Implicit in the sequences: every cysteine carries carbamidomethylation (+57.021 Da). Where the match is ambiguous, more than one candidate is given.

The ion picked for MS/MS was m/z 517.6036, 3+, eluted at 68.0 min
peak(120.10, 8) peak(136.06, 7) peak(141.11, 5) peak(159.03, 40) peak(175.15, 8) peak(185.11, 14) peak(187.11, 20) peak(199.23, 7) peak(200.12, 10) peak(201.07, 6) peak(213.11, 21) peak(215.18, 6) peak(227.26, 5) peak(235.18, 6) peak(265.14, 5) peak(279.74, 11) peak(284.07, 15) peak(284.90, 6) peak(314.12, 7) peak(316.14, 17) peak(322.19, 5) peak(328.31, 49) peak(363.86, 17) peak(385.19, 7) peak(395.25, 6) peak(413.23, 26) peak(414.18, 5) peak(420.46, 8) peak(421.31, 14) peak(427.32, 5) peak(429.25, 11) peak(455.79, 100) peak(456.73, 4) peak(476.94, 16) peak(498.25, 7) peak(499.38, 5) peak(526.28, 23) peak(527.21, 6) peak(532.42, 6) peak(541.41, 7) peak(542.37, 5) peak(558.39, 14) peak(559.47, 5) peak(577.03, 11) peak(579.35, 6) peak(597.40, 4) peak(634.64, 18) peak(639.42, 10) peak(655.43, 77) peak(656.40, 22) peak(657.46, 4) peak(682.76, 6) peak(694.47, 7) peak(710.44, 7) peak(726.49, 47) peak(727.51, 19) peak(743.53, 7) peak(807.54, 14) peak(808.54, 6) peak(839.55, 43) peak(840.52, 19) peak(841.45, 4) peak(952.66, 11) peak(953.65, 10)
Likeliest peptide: DAPDAEILAPHVFR
Match probability: 99%
Modifications: none
Chemical formula: C70H107N19O21
Explained intensity: 68%
Cleavages seen: 11 of 13
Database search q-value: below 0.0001
Protein: Myosin E (TGME49_239560, A0A125YIV9)
Organism: Toxoplasma gondii
Residues the ladder does not order: D1-A2, A5-E6
What each peak is:
imm F: 120.10
a2: 159.03
y1: 175.15
b2: 187.11
b4^2: 200.12
y4^2: 279.74
b3: 284.07
y2: 322.19
y5^2: 328.31
y6^2: 363.86
b8^2: 413.23
y7^2: 420.46
y3: 421.31
y12^3: 455.79
y8^2: 476.94
y4: 558.39
y4 13C: 559.47
y10^2: 577.03
y11^2: 634.64
y5: 655.43
y5 13C: 656.40
y6: 726.49
y6 13C: 727.51
y7: 839.55
y7 13C: 840.52
y8: 952.66

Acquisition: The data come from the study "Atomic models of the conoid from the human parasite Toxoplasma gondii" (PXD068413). Derived from Toxoplasma gondii. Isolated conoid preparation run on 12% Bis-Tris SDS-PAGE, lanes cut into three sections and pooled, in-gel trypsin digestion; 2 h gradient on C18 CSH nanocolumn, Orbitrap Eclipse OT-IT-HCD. Proteins were digested with trypsin. Acquisition was done on Orbitrap Eclipse. Low-resolution MS/MS; allow 0.5 m/z on fragment masses.